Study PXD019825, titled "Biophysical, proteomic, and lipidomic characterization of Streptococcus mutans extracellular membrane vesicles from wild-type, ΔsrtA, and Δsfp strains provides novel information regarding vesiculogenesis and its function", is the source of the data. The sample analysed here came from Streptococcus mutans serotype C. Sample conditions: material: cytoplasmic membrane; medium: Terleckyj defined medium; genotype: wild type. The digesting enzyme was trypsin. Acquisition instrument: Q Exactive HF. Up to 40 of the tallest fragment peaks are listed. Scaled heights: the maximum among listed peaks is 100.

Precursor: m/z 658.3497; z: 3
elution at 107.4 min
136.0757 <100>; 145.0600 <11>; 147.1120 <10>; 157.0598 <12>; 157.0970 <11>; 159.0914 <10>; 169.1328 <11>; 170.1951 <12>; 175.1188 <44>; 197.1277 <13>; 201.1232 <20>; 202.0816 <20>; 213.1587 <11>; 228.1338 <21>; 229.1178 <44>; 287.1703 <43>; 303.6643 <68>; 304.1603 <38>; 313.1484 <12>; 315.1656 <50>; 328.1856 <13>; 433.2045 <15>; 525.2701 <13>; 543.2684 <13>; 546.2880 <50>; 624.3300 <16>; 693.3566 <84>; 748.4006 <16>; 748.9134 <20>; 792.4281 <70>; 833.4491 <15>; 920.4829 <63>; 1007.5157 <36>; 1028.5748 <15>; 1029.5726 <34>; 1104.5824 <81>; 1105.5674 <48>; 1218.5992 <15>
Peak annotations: b2 145.0600, y1 175.1188, int VE-CO 201.1232, b3 202.0816, int LV 213.1587, int LN 228.1338, int VE 229.1178, a4 287.1703, y2 304.1603, int PSQ 313.1484, b4 315.1656, int VEV 328.1856, y3 433.2045, b6-H2O 525.2701, y4 546.2880, b7-H2O 624.3300, y5 693.3566, y6 792.4281, y7 920.4829, y8 1007.5157, y9 1104.5824, y10 1218.5992
Top hit: SGGLVEVLNPSQVFLEER
Estimated confidence: high, 99%
Next best: none
Mods: none
Formula: C87H141N23O29
Precursor error: +0.4 ppm
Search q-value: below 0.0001
Source protein: DNA repair protein RadA (radA, A0AAX1K1T7)
Position in protein: 280-297
Measured neutral mass: 1972.027 Da
Order not shown by the fragments: S1-G2, V5-L8